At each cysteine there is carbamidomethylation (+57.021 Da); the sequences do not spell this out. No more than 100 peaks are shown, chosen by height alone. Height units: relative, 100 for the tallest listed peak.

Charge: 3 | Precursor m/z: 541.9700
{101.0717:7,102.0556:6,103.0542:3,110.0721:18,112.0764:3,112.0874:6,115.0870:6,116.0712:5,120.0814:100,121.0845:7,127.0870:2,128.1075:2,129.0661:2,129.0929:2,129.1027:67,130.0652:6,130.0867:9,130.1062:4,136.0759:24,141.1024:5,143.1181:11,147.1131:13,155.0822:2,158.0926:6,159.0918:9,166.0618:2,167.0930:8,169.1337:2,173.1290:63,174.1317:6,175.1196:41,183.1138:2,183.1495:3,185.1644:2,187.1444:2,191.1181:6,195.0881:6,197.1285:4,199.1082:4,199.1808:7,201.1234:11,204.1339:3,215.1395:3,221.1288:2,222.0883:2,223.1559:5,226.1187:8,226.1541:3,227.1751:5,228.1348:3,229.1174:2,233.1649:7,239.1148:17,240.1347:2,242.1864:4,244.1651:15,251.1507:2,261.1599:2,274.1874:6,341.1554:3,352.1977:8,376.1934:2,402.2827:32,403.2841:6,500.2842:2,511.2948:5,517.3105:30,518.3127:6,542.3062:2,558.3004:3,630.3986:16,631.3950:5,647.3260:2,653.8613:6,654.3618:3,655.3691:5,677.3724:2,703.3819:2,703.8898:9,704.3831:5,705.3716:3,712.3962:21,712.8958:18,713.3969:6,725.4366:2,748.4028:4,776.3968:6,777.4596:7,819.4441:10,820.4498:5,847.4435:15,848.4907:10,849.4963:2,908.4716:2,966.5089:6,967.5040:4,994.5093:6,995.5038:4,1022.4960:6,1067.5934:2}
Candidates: {"SLNSRFAAFIDKVR": "confident"}
Modified residues: none | Error: -0.7 ppm | Bond coverage: 11 of 13
Explained peaks: 112.0874 Imm-R-NH3 | 120.0814 Imm-F | 121.0845 Imm-F 13C | 158.0926 y1-NH3 | 173.1290 a2 | 174.1317 a2 13C | 175.1196 y1 | 183.1138 b2-H2O | 201.1234 b2 | 228.1348 internal-LN | 229.1174 internal-ID | 233.1649 internal-FI-CO | 261.1599 internal-FI | 274.1874 y2 | 402.2827 y3 | 403.2841 y3 13C | 500.2842 y4-NH3 | 517.3105 y4 | 518.3127 y4 13C | 558.3004 b5 | 630.3986 y5 | 655.3691 y11(2+) | 677.3724 a6 | 703.3819 y12-H2O(2+) | 703.8898 y12-NH3(2+) | 705.3716 b6 | 712.3962 y12(2+) | 712.8958 y12(2+) 13C | 713.3969 y12(2+) 13C2 | 776.3968 b7 | 777.4596 y6 | 819.4441 a8 | 820.4498 a8 13C | 847.4435 b8 | 848.4907 y7 | 849.4963 y7 13C | 994.5093 b9 | 995.5038 b9 13C

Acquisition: The biological source of the sample is Homo sapiens. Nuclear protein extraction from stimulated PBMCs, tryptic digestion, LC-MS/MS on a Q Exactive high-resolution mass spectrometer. Sample conditions: material: peripheral blood mononuclear cells; treatment: inflammatory stimulation; extract: nuclear proteins; method: Q Exactive LC-MS/MS. Protease for the digest: trypsin. MS/MS fragmentation: HCD.